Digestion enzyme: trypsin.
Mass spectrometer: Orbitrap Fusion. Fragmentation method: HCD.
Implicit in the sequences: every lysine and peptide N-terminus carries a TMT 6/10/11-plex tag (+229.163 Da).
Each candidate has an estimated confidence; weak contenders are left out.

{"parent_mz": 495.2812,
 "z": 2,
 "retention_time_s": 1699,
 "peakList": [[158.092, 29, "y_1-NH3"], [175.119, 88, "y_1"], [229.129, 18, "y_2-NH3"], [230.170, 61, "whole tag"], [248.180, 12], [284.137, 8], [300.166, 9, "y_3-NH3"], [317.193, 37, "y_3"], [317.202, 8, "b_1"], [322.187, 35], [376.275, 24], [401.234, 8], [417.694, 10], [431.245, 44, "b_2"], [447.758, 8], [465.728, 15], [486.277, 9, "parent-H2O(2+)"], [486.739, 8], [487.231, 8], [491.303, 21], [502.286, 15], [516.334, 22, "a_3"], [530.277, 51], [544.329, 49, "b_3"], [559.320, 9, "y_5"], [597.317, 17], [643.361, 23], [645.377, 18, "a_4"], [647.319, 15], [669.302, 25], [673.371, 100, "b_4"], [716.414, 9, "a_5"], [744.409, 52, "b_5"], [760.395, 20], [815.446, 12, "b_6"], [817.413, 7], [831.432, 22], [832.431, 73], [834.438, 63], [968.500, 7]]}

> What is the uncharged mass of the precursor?
Evaluating 2 × (m/z − 1.00728) gives 988.548 Da.

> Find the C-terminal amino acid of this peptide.
R (arginine).

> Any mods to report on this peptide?
No, nothing to report.

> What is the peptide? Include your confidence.
SNLEAAR 99%

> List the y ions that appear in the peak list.
y1, y3 and y5.

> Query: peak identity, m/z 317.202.
m/z 317.202 is b_1: the first residue (S), charge 1+.